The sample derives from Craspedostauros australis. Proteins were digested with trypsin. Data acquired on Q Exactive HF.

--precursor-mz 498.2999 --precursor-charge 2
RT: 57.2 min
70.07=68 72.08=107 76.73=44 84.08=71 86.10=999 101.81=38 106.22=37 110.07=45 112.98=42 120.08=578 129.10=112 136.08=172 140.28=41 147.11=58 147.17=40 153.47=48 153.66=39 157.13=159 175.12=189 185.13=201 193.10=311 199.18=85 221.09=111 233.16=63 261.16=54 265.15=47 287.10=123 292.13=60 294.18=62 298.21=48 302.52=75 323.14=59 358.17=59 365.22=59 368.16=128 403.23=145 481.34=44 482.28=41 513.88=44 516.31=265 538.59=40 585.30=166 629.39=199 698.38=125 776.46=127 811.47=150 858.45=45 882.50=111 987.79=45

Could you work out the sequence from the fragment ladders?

Precursor (2+) at m/z 498.2999: neutral mass 994.585 Da.

From the C-terminus, the y series, with water plus one proton (19.018) as its origin:
y1 147.11: +128.09 = K
y2 294.18: +147.07 = F
y3 365.22: +71.04 = A
y5 585.30: +220.08 = a gap that fits G + Y (order open)
y6 698.38: +113.08 = L/I
y7 811.47: +113.09 = L/I
y8 882.50: +71.03 = A
From the last y ion to the whole peptide (MH+): 113.09 = L/I

Reading the b ions from the N-terminus, with a proton (1.007) as the start:
b2 185.13: +184.12 = a gap that fits A + L/I (order open)
b3 298.21: +113.08 = L/I

Partial sequence: LALL[gap 220.08]AFK. Mass does not tell L from I, so L stands for either.

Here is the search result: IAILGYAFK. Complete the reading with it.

GY accounts for the 220.08 gap (calc. 220.085).
Calculated mass 994.585 Da; observed 994.585 Da.

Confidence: 0.99
Peaks accounted for: 86.10 [immonium L/I] | 120.08 [immonium F] | 193.10 [GY-CO internal] | 185.13 [b(2)] | 136.08 [immonium Y] | 585.30 [y(5)] | 157.13 [a(2)] | 811.47 [y(7)] | 698.38 [y(6)] | 129.10 [y(1)-H2O] | 882.50 [y(8)] | 221.09 [GY internal] | 84.08 [immonium K-NH3] | 294.18 [y(2)] | 292.13 [GYA internal] | 365.22 [y(3)] | 147.11 [y(1)] | 298.21 [b(3)]